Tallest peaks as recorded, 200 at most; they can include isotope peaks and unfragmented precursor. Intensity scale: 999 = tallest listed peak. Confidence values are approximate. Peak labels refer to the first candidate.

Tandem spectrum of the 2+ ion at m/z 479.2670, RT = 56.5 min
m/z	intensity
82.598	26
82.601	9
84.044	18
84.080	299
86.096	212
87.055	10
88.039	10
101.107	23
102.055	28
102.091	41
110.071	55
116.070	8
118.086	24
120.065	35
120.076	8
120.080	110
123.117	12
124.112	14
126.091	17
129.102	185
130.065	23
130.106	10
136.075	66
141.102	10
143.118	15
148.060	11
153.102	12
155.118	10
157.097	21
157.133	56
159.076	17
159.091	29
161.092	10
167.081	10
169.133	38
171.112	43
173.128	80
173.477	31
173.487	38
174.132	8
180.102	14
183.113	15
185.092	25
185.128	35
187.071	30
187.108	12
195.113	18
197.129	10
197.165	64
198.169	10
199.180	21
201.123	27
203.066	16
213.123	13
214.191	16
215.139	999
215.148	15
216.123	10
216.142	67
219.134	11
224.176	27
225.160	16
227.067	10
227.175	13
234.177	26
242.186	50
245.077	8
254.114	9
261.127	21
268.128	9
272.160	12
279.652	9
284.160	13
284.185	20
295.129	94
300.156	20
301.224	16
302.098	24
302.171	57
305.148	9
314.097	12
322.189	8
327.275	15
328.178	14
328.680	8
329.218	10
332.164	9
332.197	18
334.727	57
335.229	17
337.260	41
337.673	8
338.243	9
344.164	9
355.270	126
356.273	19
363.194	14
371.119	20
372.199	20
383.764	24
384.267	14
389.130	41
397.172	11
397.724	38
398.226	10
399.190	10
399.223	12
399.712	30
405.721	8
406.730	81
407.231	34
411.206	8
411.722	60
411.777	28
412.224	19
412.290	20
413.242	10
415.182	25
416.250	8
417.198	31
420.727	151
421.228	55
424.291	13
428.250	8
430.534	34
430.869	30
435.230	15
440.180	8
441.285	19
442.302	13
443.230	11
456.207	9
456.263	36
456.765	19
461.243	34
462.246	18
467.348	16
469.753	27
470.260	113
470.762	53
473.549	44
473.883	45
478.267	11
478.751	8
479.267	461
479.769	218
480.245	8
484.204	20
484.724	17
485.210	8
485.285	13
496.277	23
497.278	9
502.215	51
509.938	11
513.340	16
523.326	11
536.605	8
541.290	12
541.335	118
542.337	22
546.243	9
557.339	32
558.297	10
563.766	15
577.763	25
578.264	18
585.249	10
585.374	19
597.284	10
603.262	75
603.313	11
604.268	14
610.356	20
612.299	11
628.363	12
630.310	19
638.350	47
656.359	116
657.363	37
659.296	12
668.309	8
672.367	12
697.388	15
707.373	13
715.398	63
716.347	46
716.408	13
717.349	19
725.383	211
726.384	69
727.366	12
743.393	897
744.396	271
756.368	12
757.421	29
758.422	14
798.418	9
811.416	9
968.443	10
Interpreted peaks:
84.044  imm(E-18)
84.080  imm(K-17)
86.096  imm(L/I)
88.039  imm(D)
101.107  a1
102.055  imm(E)
118.086  y1
143.118  internal-LG-28
157.097  internal-SP-28
159.076  internal-GE-28
167.081  internal-SP-18
171.112  internal-LG
185.092  internal-SP
187.071  internal-GE
197.129  y2-18
199.180  internal-LL-28
203.066  internal-DS
214.191  a2
215.139  y2
216.142  y2 M+1
224.176  b2-18
225.160  b2-17
227.067  internal-ED-18
227.175  internal-LL
242.186  b2
245.077  internal-ED
284.160  y3-18
300.156  internal-LGE
302.098  internal-GED
302.171  y3
327.275  a3
337.260  b3-18
338.243  b3-17
355.270  b3
356.273  b3 M+1
363.194  b7-18^2+
372.199  b7^2+
389.130  internal-GEDS
399.190  y4-18
411.722  b8-18^2+
412.224  b8-18^2+ M+1
412.290  b4
413.242  internal-LLGE
415.182  internal-LGED
417.198  y4
420.727  b8^2+
421.228  b8^2+ M+1
470.260  parent-18^2+
470.762  parent-18^2+ M+1
479.267  parent^2+
479.769  parent^2+ M+1
513.340  a5
523.326  b5-18
541.335  b5
542.337  b5 M+1
546.243  y5
585.249  y6-18
603.262  y6
604.268  y6 M+1
628.363  a6
638.350  b6-18
656.359  b6
657.363  b6 M+1
715.398  a7
716.347  y7
716.408  a7 M+1
717.349  y7 M+1
725.383  b7-18
726.384  b7-18 M+1
743.393  b7
744.396  b7 M+1
811.416  y8-18
Proposed peptide: KLLGEDSPV
P(correct): 0.99
Theoretical neutral mass: 956.5179 Da | Precursor mass error: +1.7 ppm | Share of listed intensity explained: 67% | Bonds covered: 7 of 8 | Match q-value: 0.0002 | Species: Homo sapiens | Measured neutral mass: 956.519 Da | Order not shown by the fragments: K1-L2

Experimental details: The material is from Homo sapiens. Experimental condition: run type: fraction series; strain: SK-N-MC expressing HLA-A*02:01; material: cells; health: Ewing sarcoma; treatment: interferon gamma; dose: 100 IU/mL; time: 24 h; extract: HLA class I peptides (bb7.2 immunoprecipitation); fraction: 6. The peptides went into the measurement without being digested by a protease. Instrument used: Orbitrap Fusion. Fragmentation used: HCD.